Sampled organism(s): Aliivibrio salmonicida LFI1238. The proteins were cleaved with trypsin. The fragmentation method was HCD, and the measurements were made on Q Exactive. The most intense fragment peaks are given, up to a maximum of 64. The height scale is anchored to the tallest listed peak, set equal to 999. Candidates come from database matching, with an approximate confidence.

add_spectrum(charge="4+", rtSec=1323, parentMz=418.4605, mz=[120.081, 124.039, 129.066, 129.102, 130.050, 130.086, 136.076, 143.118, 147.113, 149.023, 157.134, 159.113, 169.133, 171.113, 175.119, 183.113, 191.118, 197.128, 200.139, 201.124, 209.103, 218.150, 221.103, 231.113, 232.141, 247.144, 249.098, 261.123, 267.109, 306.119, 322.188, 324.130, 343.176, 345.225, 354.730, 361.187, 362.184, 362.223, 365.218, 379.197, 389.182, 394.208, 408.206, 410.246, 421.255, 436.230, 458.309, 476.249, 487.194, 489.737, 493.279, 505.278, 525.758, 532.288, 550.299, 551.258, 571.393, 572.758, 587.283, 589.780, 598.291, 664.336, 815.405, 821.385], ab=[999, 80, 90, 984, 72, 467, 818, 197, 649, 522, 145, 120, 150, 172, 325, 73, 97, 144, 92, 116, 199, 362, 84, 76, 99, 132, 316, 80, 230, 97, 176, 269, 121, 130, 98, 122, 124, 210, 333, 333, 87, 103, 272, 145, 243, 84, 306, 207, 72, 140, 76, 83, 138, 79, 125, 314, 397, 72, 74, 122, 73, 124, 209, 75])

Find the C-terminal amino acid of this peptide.
K, that is, lysine.

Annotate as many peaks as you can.
120.081,F immonium
129.102,y1-H2O
130.086,y1-NH3
136.076,Y immonium
147.113,y1
183.113,y3(2+)
200.139,y2-H2O
201.124,y2-NH3
209.103,internal-AH
218.150,y2
247.144,y4(2+)
324.130,internal-DAH
361.187,b3-H2O
365.218,y3
379.197,b3
408.206,b7(2+)
476.249,y4-NH3
487.194,internal-DAHY
489.737,b8(2+)
493.279,y4
589.780,b10(2+)
815.405,b7

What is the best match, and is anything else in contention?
{"KSYLDAHYAEQFAK": 0.99}

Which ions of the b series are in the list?
b3, b7, b8 and b10.

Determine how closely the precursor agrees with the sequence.
Calculated m/z 418.4598 implies an error of +1.7 ppm.

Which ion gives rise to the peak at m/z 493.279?
The signal at m/z 493.279 corresponds to y4, namely the last 4 residues (QFAK), charge 1+.